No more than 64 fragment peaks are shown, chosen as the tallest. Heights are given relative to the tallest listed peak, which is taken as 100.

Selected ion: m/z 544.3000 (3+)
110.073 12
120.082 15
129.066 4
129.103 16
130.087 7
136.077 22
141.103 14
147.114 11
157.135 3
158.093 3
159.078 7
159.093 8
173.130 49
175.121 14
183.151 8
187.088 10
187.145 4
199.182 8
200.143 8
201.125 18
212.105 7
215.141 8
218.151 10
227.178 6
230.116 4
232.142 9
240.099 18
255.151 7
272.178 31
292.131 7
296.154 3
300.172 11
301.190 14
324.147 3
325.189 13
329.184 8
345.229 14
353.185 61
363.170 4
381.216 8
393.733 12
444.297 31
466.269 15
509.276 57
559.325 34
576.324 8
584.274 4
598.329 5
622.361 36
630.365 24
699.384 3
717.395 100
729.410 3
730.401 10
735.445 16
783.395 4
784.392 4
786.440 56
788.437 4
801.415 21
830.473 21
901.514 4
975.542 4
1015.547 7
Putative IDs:
1) SIQTSVNALSADVLGR | 99%
Monoisotopic mass: 1629.8686 Da | Intensity explained: 39% | Bonds covered: 11 of 15 | Measured neutral mass: 1629.878 Da | Order taken from the database: S1-I2, T4-N7
What each peak is:
110.073 12 ?
120.082 15 ?
129.066 4 ?
129.103 16 ?
130.087 7 ?
136.077 22 ?
141.103 14 ?
147.114 11 ?
157.135 3 ?
158.093 3 y1-NH3+
159.078 7 ?
159.093 8 ?
173.130 49 a2+
175.121 14 y1+
183.151 8 ?
187.088 10 ?
187.145 4 ?
199.182 8 ?
200.143 8 ?
201.125 18 b2+
212.105 7 ?
215.141 8 ?
218.151 10 ?
227.178 6 ?
230.116 4 ?
232.142 9 y2+
240.099 18 ?
255.151 7 ?
272.178 31 ?
292.131 7 ?
296.154 3 ?
300.172 11 ?
301.190 14 a3+
324.147 3 ?
325.189 13 ?
329.184 8 b3+
345.229 14 y3+
353.185 61 ?
363.170 4 ?
381.216 8 ?
393.733 12 ?
444.297 31 y4+
466.269 15 ?
509.276 57 ?
559.325 34 y5+
576.324 8 ?
584.274 4 ?
598.329 5 b6-H2O+
622.361 36 ?
630.365 24 y6+
699.384 3 y7-H2O+
717.395 100 y7+
729.410 3 ?
730.401 10 ?
735.445 16 ?
783.395 4 ?
784.392 4 b8-NH3+
786.440 56 ?
788.437 4 ?
801.415 21 b8+
830.473 21 y8+
901.514 4 y9+
975.542 4 ?
1015.547 7 ?

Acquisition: Sample origin: Homo sapiens. The technique used to fragment the peptides was HCD.